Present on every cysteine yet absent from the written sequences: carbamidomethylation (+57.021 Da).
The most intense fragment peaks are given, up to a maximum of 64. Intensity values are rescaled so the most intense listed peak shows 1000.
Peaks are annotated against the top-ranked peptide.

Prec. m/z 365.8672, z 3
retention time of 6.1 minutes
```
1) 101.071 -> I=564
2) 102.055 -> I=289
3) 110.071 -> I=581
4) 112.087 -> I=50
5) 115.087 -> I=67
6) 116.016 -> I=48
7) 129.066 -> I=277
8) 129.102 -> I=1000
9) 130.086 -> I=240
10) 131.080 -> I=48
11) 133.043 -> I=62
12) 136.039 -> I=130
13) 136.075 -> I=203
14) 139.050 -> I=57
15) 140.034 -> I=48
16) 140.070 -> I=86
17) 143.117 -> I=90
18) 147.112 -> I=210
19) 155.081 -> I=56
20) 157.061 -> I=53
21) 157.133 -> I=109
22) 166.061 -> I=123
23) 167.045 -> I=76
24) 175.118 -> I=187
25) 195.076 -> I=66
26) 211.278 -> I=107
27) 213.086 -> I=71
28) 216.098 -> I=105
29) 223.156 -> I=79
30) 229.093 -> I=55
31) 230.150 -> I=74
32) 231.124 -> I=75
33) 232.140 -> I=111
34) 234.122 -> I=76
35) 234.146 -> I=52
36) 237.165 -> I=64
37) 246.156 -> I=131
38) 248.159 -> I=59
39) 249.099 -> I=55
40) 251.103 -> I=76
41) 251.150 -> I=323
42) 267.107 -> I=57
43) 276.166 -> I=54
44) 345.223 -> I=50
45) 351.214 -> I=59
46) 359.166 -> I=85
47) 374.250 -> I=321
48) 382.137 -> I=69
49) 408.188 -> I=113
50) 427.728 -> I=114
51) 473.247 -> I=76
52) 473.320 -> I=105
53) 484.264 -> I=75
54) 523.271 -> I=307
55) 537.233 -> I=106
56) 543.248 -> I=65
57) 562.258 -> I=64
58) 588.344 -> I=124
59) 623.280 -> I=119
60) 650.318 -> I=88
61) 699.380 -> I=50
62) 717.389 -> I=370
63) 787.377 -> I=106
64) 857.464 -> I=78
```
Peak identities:
129.102 → y1-H2O
110.071 → imm(H)
101.071 → a2
717.389 → y6
374.250 → y3
102.055 → imm(E)
129.066 → b2
130.086 → y1-NH3
147.112 → y1
588.344 → y5
623.280 → b6
427.728 → y7²⁺
473.320 → y4
484.264 → y8²⁺
382.137 → int(HED)
237.165 → y4²⁺
112.087 → imm(R-NH3)
699.380 → y6-H2O
Candidate peptides:
1. GALHEDVARK - very high
Chemical formula: C46H78N16O15
Theoretical neutral mass: 1094.5833 Da
Error: -3.2 ppm
Share of listed intensity explained: 52%
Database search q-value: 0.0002
Protein: Testis-specific serine/threonine-protein kinase 2 (Tssk2, O54863)
Measured neutral mass: 1094.580 Da
Stretches of unproven order: G1-A2, A8-R9
Likely interfering peptide: NEEATKHLECTK (4+), giving y2 248.159, y3 408.188, y4 537.233, y5 650.318, y6 787.377

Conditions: Organism: Mus musculus. Testis lysate in 1% Triton X-100; co-IP with anti-TSSK2 or mouse IgG on Protein G Dynabeads; on-bead digestion; nano-LC C18 40 min gradient; Q Exactive HF DDA top-10 HCD; Mascot/Proteome Discoverer search. Sample conditions: strain: C57BL/6; material: testis lysate; treatment: anti-TSSK2 immunoprecipitation; extract: co-immunoprecipitation on Protein G beads. The digest was prepared with trypsin. Spectra from Q Exactive HF, fragmentation method HCD.